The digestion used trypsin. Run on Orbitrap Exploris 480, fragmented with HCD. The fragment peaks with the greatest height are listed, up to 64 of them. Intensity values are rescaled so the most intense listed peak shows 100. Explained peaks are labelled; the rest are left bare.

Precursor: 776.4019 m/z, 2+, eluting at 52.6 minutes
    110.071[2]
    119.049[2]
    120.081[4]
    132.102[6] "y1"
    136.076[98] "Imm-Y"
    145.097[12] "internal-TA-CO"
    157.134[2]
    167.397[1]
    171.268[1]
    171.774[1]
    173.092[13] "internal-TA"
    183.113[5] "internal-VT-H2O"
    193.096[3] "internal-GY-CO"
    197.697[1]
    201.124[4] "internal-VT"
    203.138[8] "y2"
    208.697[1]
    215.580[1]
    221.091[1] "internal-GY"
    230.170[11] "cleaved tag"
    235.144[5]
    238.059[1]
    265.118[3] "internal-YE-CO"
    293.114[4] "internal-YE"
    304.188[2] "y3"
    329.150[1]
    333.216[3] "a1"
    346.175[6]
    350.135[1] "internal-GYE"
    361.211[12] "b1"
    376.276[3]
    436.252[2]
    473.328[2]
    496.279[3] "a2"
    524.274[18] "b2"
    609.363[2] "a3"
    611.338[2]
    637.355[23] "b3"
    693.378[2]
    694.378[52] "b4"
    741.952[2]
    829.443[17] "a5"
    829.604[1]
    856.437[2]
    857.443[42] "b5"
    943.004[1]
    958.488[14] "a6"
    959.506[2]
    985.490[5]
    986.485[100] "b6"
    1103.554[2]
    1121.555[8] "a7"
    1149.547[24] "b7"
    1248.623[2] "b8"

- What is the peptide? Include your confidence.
  (tmt)-MYLGYEYVTAI
Assignment confidence: very high, 99%
Not ruled out: none in contention

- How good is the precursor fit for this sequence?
  Theory gives m/z 776.4020; the error is then -0.1 ppm.

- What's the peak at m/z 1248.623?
  What appears at m/z 1248.623 is b8, namely the first 8 residues (MYLGYEYV), charge 1+.

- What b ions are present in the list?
  b1, b2, b3, b4, b5, b6, b7 and b8.